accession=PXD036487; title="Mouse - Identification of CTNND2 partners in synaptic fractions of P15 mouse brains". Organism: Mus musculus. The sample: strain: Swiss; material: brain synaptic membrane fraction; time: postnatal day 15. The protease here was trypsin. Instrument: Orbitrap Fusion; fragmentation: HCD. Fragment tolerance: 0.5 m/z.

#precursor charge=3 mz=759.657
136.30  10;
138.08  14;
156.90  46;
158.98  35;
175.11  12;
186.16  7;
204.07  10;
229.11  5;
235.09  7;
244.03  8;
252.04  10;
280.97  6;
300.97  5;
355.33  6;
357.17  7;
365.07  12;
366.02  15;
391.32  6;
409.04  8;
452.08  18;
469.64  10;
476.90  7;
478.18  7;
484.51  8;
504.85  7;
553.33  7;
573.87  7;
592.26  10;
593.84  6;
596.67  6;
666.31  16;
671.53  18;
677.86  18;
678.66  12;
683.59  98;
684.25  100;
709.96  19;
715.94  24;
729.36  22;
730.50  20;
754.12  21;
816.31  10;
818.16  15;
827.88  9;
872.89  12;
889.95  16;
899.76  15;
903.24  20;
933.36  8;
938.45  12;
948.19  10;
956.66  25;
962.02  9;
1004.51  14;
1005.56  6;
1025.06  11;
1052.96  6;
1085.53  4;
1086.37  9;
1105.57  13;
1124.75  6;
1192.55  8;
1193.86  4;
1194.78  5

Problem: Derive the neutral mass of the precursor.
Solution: 2275.949 Da, i.e. (m/z − 1.00728) × 3.

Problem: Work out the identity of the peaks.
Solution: 175.11 y1 | 229.11 b2 | 391.32 y3 | 469.64 b8^2+ | 478.18 y4 | 553.33 y10^2+ | 592.26 y5 | 596.67 y11^2+ | 683.59 y18^3+ | 729.36 y6 | 816.31 y7 | 899.76 y16^2+ | 938.45 b8 | 956.66 y17^2+ | 1004.51 y9 | 1005.56 y9 isotope | 1025.06 y18^2+ | 1085.53 b9 | 1105.57 y10 | 1192.55 y11

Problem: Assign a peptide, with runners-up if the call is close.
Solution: {"MPHNQSQDFSTTSSHNSSER": "very high, 99%"}

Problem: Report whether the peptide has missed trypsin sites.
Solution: There are none.